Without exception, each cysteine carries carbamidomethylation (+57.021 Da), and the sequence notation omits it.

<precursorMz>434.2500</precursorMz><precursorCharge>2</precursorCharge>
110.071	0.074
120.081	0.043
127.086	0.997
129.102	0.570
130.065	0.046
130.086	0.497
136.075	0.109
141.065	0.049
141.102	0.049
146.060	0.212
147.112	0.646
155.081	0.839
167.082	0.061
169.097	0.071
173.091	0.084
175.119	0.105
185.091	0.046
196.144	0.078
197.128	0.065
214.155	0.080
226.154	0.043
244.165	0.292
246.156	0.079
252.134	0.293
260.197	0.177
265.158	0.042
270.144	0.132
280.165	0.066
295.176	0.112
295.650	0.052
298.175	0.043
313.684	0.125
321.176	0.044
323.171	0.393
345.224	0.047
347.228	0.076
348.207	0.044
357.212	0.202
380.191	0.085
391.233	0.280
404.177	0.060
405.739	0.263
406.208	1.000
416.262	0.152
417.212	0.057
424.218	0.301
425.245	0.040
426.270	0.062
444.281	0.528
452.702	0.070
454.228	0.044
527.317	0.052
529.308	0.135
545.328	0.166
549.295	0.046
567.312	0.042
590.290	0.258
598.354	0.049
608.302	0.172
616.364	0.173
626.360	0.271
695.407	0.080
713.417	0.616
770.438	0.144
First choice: GPALDIKGP (moderate, 80%)
Annotation: {"127.086": "a2", "155.081": "b2", "173.091": "y2", "348.207": "b7^2+", "357.212": "y7^2+", "405.739": "y8^2+", "425.245": "precursor-H2O^2+", "454.228": "b5", "567.312": "b6", "695.407": "b7", "713.417": "y7"}

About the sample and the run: Material from Homo sapiens was analysed. Conditions of this sample: material: right atrium biopsy; clinical group: mitral valve regurgitation; fraction: 2. The protease here was trypsin. Peptides were fragmented with HCD and the spectra were recorded on Q Exactive.